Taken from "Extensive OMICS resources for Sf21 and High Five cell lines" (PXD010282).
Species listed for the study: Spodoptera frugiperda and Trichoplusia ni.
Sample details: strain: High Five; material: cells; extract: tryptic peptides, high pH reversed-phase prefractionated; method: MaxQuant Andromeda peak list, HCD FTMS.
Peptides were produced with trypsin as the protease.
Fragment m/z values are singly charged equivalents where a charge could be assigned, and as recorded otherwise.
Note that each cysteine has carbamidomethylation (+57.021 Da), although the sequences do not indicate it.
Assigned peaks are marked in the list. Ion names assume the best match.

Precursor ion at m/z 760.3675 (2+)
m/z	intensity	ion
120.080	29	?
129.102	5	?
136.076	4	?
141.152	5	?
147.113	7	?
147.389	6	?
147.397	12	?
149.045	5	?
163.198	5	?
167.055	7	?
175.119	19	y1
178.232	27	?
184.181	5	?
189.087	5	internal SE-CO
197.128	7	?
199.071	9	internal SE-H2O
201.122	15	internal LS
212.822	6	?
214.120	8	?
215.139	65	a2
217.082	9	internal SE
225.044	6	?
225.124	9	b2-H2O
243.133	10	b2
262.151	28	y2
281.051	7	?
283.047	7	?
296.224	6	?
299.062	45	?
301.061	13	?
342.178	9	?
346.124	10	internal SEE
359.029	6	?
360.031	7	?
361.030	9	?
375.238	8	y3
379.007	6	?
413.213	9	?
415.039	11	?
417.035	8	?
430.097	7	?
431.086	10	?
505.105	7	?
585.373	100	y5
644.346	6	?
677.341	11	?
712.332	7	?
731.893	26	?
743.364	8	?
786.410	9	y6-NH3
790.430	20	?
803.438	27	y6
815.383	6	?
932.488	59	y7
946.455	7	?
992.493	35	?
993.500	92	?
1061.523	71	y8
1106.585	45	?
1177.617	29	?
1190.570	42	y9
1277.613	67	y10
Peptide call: ELSEEEW[Dioxidation]PLLSR (prob. 90%)
Modified residues: dioxidation on W7
Elemental formula: C66H102N16O25
Intensity explained: 48%
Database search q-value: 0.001
Organism: Trichoplusia ni
Observed mass: 1518.720 Da
Stretches of unproven order: E1-L2, P8-L9